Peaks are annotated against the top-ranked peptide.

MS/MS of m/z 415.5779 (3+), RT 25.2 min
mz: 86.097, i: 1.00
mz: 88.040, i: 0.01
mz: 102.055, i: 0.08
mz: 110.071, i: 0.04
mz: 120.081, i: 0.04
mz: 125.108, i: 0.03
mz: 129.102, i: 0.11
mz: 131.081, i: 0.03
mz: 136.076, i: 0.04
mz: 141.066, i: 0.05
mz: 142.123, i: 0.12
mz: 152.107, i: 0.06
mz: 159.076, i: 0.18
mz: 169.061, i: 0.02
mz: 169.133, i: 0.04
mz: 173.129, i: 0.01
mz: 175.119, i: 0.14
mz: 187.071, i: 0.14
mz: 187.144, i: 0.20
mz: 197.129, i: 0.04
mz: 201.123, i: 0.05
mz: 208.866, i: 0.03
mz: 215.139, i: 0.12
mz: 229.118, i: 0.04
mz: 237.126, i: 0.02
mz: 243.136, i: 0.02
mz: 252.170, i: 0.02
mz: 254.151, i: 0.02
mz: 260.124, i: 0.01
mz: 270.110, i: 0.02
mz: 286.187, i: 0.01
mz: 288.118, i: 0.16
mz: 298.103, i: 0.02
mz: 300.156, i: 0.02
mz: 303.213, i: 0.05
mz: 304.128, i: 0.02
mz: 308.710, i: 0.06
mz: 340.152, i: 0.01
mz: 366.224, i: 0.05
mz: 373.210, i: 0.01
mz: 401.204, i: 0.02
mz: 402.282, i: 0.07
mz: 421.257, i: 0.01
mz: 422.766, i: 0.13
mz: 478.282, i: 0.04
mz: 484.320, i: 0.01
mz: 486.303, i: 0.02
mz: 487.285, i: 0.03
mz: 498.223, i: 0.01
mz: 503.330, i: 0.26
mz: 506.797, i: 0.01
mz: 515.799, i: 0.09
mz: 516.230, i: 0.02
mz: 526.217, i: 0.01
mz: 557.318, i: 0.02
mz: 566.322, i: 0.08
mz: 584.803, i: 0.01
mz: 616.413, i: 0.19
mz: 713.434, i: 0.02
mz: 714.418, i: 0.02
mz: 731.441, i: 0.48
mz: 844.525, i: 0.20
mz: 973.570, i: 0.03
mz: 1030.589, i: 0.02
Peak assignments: 175.119 is y1 +R; 303.213 is y2 +K; 402.282 is y3 +V; 503.330 is y4 +T; 252.170 is y4++; 616.413 is y5 +I; 308.710 is y5++; 731.441 is y6 +D; 366.224 is y6++; 844.525 is y7 +I; 422.766 is y7++; 973.570 is y8 +E; 487.285 is y8++; 1030.589 is y9 +G; 515.799 is y9++; 566.322 is y10++ +T; 215.139 is b2 +LT; 401.204 is b4 +GE; 286.187 is y2-NH3; 486.303 is y4-NH3; 713.434 is y6-H2O; 714.418 is y6-NH3; 478.282 is y8-H2O++; 506.797 is y9-H2O++; 557.318 is y10-H2O++; 197.129 is b2-H2O; 254.151 is b3-H2O; 187.144 is a2; 373.210 is a4; 131.081 is internal TG-CO; 141.066 is internal TG-H2O; 159.076 is internal TG; 169.061 is internal GE-H2O; 173.129 is internal TV-CO; 187.071 is internal GE; 201.123 is internal TV; 229.118 is internal ID; 243.136 is internal EI; 270.110 is internal TGE-H2O; 288.118 is internal TGE; 300.156 is internal GEI; 86.097 is imm(L/I); 88.040 is imm(D); 102.055 is imm(E)
Top candidate: LTGEIDITVKR (confidence 0.99)
Chemical formula: C54H97N15O18; Monoisotopic mass: 1243.7136 Da; Error: -1.4 ppm; Matched intensity: 86%; Cleavages seen: 10 of 10; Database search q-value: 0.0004; Measured neutral mass: 1243.712 Da

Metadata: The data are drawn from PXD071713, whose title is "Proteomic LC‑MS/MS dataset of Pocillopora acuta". The sample was taken from Pocillopora acuta. Sample details: material: whole larvae (pool of 10); time: planula larva. Protein digestion was performed with trypsin. Run on Q Exactive HF, fragmented with HCD.